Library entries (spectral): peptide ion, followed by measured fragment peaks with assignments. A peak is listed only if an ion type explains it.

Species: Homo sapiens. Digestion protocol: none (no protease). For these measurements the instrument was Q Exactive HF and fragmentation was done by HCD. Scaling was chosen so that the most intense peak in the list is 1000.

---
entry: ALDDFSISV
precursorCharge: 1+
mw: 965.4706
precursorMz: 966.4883
msms:
- mz: 72.082
  intensity: 127
  label: "V immonium"
- mz: 86.098
  intensity: 1000
  label: "L/I immonium"
- mz: 120.082
  intensity: 595
  label: "F immonium"
- mz: 157.135
  intensity: 420
  label: "a2"
- mz: 185.130
  intensity: 705
  label: "b2"
- mz: 205.120
  intensity: 334
  label: "y2"
- mz: 272.163
  intensity: 158
  label: "a3"
- mz: 288.157
  intensity: 173
  label: "internal-SIS"
- mz: 300.158
  intensity: 350
  label: "b3"
- mz: 330.184
  intensity: 286
  label: "internal-FSI-H2O"
- mz: 332.127
  intensity: 630
  label: "internal-DFS-H2O"
- mz: 344.149
  intensity: 639
  label: "internal-LDD"
- mz: 348.195
  intensity: 119
  label: "internal-FSI"
- mz: 350.138
  intensity: 404
  label: "internal-DFS"
- mz: 378.132
  intensity: 455
  label: "internal-DDF"
- mz: 415.185
  intensity: 944
  label: "b4"
- mz: 435.227
  intensity: 151
  label: "internal-FSIS"
- mz: 465.165
  intensity: 139
  label: "internal-DDFS"
- mz: 534.260
  intensity: 397
  label: "a5"
- mz: 562.255
  intensity: 139
  label: "b5"
- mz: 631.279
  intensity: 417
  label: "b6-H2O"
- mz: 649.287
  intensity: 344
  label: "b6"
Confidence: confident